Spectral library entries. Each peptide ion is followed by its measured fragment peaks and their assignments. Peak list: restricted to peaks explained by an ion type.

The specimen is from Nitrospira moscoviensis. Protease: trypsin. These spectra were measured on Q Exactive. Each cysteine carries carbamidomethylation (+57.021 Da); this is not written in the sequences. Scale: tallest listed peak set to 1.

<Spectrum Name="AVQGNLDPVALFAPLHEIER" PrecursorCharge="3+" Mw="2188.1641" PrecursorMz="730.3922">
<MZ>169.133 171.112 172.071 175.118 185.090 186.086 197.127 200.138 213.085 228.133 268.164 285.154 299.169 300.127 312.153 342.177 343.160 381.248 383.190 417.243 447.244 482.761 546.285 648.356 746.416 777.390 796.423 893.478 964.515 1051.057 1111.582 1224.665 1295.703 1491.823</MZ>
<intensity>0.57 0.26 0.11 0.23 0.10 0.11 0.33 0.11 0.12 0.17 0.40 0.07 0.10 0.11 0.20 0.09 0.07 0.12 0.13 0.09 0.21 0.12 0.10 0.11 0.15 0.07 0.07 1.00 0.55 0.07 0.65 0.31 0.36 0.24</intensity>
<ion>"internal PV-CO" "b2" "internal GN" "y1" "internal DP-CO" "internal QG" "internal PV" "internal VQ-CO" "internal DP" "internal VQ" "internal PVA" "internal VQG" "b3" "internal QGN" "internal DPV" "y5++" "internal NLD" "internal PVAL" "internal DPVA" "y3" "y7++" "y8++" "y4" "y11++" "y13++" "b8-H2O" "y6" "y7" "y8" "y19-NH3++" "y9" "y10" "y11" "y13"</ion>
</Spectrum>
Estimated probability: 99%

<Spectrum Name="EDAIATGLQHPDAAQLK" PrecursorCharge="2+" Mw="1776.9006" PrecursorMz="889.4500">
<MZ>129.101 130.086 147.112 157.132 185.128 213.086 227.065 245.075 260.196 298.102 316.112 371.190 371.231 388.251 401.202 411.186 429.195 483.220 530.329 596.299 639.838 645.348 725.376 742.405 861.457 879.461 989.516 990.501 1120.608 1177.633 1278.678 1349.727</MZ>
<intensity>0.15 0.09 0.20 0.08 0.08 0.07 0.16 0.42 0.14 0.31 0.86 0.07 0.09 0.07 0.17 0.10 0.17 0.09 0.22 0.07 0.08 0.09 0.12 1.00 0.07 0.34 0.10 0.15 0.11 0.24 0.32 0.35</intensity>
<ion>"y1-H2O" "y1-NH3" "y1" "internal AI-CO" "internal AI" "internal PD" "b2-H2O" "b2" "y2" "b3-H2O" "b3" "internal DAIA" "y3-NH3" "y3" "a4" "b4-H2O" "b4" "internal PDAAQ" "y5" "internal PDAAQL" "y12++" "y6" "y7-NH3" "y7" "y8-H2O" "y8" "y9-H2O" "y9-NH3" "y10" "y11" "y12" "y13"</ion>
</Spectrum>
Estimated probability: 99%

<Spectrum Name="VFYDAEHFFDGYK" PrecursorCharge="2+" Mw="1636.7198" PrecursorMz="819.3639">
<MZ>120.080 129.102 130.086 136.075 147.112 219.148 247.142 267.106 279.096 283.141 310.176 311.140 350.136 367.197 426.166 453.173 457.215 482.221 547.229 629.291 776.363 913.420 1113.496 1228.515 1391.595</MZ>
<intensity>1.00 0.47 0.23 0.58 0.37 0.79 0.35 0.06 0.12 0.16 0.10 0.06 0.06 0.24 0.08 0.07 0.08 0.09 0.08 0.15 0.17 0.13 0.11 0.10 0.13</intensity>
<ion>"immonium F" "y1-H2O" "y1-NH3" "immonium Y" "y1" "a2" "b2" "internal EH" "internal YD" "internal FY-CO" "y2" "internal FY" "internal YDA" "y3" "internal FYD" "internal DAEH" "y7++" "y4" "internal HFFD" "y5" "y6" "y7" "y9" "y10" "y11"</ion>
</Spectrum>
Estimated probability: 99%

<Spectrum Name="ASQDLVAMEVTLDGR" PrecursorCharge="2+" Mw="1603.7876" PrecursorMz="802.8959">
<MZ>112.086 175.118 232.139 287.130 331.124 347.169 402.162 660.370 789.408 920.452 991.483 1090.555</MZ>
<intensity>0.14 0.70 0.89 0.12 0.26 0.16 0.32 0.28 0.25 0.41 1.00 0.37</intensity>
<ion>"immonium R-NH3" "y1" "y2" "b3" "internal SQD" "y3" "b4" "y6" "y7" "y8" "y9" "y10"</ion>
</Spectrum>
Estimated probability: 99%

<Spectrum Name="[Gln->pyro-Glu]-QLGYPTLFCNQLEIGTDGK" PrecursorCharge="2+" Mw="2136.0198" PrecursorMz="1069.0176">
<MZ>147.112 171.112 181.096 197.128 199.107 204.133 225.122 280.110 294.181 308.104 312.190 319.161 417.210 420.204 445.206 477.230 572.304 590.315 625.302 643.308 701.343 719.358 738.385 832.443 928.457 1074.524 1216.576 1234.570 1364.598 1381.638 1494.724</MZ>
<intensity>0.24 0.29 0.61 0.19 0.50 0.65 0.20 0.32 0.45 0.46 0.23 0.27 0.71 0.11 0.59 1.00 0.12 0.53 0.25 0.17 0.19 0.42 0.13 0.17 0.14 0.19 0.12 0.24 0.12 0.26 0.13</intensity>
<ion>"y1" "internal LG" "internal PT-H2O" "a2" "internal PT" "y2" "b2" "internal FC-CO" "internal PTL-H2O" "internal FC" "internal PTL" "y3" "a4" "y4" "b4" "y5" "y6-H2O" "y6" "b6-H2O" "b6" "y7-H2O" "y7" "b7-H2O" "y8" "y16++" "y10" "y11-H2O" "y11" "y12-NH3" "y12" "y13"</ion>
</Spectrum>
Estimated probability: 99%